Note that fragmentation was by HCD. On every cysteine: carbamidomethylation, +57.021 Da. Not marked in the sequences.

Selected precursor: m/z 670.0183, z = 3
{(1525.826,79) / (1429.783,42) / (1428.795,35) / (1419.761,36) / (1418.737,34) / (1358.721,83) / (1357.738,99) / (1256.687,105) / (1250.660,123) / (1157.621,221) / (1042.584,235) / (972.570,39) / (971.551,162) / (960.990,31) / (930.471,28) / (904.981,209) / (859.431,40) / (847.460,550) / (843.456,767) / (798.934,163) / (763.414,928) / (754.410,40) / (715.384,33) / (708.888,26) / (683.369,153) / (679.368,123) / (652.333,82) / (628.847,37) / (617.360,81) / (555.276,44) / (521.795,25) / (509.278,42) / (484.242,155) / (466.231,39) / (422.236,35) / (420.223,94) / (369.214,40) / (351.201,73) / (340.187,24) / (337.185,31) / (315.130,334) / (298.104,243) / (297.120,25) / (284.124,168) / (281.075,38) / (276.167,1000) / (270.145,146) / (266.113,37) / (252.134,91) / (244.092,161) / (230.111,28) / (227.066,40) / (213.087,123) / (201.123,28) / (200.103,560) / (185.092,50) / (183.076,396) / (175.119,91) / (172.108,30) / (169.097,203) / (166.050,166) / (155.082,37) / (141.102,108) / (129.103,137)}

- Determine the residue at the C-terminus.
  Arginine, R.

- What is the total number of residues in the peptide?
  Residue count: 19.

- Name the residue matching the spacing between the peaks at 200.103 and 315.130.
  Difference 115.027, in line with aspartate (D) (residue mass 115.027).

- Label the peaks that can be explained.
  175.119 y1 +R
276.167 y2 +T
617.360 y5 +LLD
843.456 y7 +PE
422.236 y7++
971.551 y8 +K
1042.584 y9 +A
521.795 y9++
1157.621 y10 +D
1256.687 y11 +V
628.847 y11++
1357.738 y12 +T
679.368 y12++
1525.826 y14 +PA
763.414 y14++
798.934 y15++ +A
847.460 y16++ +P
904.981 y17++ +D
200.103 b2 +AQ
315.130 b3 +D
754.410 y14-H2O++
183.076 b2-NH3
297.120 b3-H2O
298.104 b3-NH3
172.108 a2
141.102 int(PA-CO)
169.097 int(PA)
185.092 int(DP-CO)
201.123 int(TV)
213.087 int(DP)
244.092 int(QD)
252.134 int(PAT-H2O)
270.145 int(PAT)
284.124 int(DPA)
337.185 int(PAPA)
340.187 int(PEL)
369.214 int(PATV)
484.242 int(PATVD)
555.276 int(PATVDA)

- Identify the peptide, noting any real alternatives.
  AQDPAPATVDAKPELLDTR
Confidence: very strong